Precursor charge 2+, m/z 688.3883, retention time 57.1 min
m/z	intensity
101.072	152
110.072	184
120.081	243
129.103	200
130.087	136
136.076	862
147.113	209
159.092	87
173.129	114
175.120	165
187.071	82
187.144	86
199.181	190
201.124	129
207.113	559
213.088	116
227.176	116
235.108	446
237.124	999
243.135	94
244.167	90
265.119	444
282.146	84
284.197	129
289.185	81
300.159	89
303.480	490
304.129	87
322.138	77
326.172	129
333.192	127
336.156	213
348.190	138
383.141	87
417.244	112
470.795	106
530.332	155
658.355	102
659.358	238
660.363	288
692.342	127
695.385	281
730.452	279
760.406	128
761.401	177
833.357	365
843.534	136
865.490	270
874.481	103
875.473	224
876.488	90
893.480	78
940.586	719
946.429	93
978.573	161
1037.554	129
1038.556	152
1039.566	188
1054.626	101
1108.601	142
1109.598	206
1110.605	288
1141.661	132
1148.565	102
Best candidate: AYSNPLSILQAAK
Confidence in the match: possible
Other candidates: AYSNPLSLLQAAK [possible]
Observed mass: 1374.762 Da
Peak annotations for the first candidate:
m/z 101.072: immonium Q
m/z 129.103: y1-18
m/z 130.087: y1-17
m/z 136.076: immonium Y
m/z 147.113: y1
m/z 201.124: y2-17
m/z 207.113: a2
m/z 235.108: b2
m/z 289.185: y3
m/z 304.129: b3-18
m/z 322.138: b3
m/z 417.244: y4
m/z 470.795: y9^2
m/z 530.332: y5
m/z 730.452: y7
m/z 843.534: y8
m/z 940.586: y9
m/z 1054.626: y10
m/z 1141.661: y11

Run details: Organism: Drosophila melanogaster. Conditions of this sample: material: cultured cells; medium: Schneider's Drosophila medium; time: 48 h. The protease here was trypsin. Measured on Q Exactive HF (HCD).